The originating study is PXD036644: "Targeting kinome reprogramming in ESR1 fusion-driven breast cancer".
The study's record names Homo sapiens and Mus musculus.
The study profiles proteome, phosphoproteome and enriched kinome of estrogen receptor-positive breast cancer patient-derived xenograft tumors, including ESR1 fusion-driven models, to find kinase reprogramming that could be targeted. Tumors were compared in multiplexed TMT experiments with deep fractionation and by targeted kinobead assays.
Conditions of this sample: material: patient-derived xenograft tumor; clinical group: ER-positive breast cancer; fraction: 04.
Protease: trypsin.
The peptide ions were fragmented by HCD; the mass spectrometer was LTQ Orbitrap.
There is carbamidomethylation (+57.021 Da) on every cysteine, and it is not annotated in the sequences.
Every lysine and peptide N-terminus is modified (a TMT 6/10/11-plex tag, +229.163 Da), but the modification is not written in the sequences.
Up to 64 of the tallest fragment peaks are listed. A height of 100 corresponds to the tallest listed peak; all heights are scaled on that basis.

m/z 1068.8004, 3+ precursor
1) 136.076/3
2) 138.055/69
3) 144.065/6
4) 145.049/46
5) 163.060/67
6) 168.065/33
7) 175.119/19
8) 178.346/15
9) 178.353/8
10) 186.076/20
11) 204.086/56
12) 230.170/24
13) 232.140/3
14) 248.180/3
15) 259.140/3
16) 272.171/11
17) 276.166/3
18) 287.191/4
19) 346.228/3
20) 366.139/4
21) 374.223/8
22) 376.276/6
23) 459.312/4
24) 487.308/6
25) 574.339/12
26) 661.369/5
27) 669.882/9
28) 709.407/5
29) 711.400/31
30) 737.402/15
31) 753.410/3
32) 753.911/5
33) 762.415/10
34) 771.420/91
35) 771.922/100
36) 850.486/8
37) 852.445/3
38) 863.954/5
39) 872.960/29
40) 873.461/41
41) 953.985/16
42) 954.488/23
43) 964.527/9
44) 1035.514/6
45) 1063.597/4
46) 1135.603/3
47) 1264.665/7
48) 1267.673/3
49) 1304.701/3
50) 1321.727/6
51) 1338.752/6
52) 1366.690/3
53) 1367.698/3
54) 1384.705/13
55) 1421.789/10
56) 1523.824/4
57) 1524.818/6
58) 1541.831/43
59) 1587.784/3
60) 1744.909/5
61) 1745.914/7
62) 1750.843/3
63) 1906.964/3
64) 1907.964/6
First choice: GSLSYLN[Glycan:HexNAc2Hex9]VTR with an M+1 precursor
Assignment confidence: high, 90%
Alternative assignments: none in contention
Modifications: an N-glycan of composition HexNAc2Hex9 on N7
Molecular formula: C126[13C]4H216N17[15N]O73
Monoisotopic mass: 3202.3848 Da
Taxon: Homo sapiens
Order not fixed by the main ion series: none
What each peak is: {"Y1^2 13C": 771.922, "Y1^2": 771.420, "ox HexNAc fragment": 138.055, "ox HexNAc": 204.086, "Y1": 1541.831, "Y2^2 13C": 873.461, "ox HexNAc-2H2O": 168.065, "Y2^2": 872.960, "intact tag": 230.170, "Y3^2 13C": 954.488, "ox HexNAc-H2O": 186.076, "y1": 175.119, "Y3^2": 953.985, "b5": 737.402, "b4": 574.339, "b7": 964.527, "Y0^2": 669.882, "b6": 850.486, "b2": 374.223, "Y2 13C": 1745.914, "Y0": 1338.752, "b3": 487.308, "Y3 13C": 1907.964, "ox HexNAc fragment": 144.065, "Y2": 1744.909, "a5": 709.407, "b1": 287.191, "a3": 459.312, "ox HexHexNAc": 366.139, "b8": 1063.597, "a2": 346.228, "y2-NH3": 259.140, "y2": 276.166, "imm Y": 136.076, "Y3": 1906.964}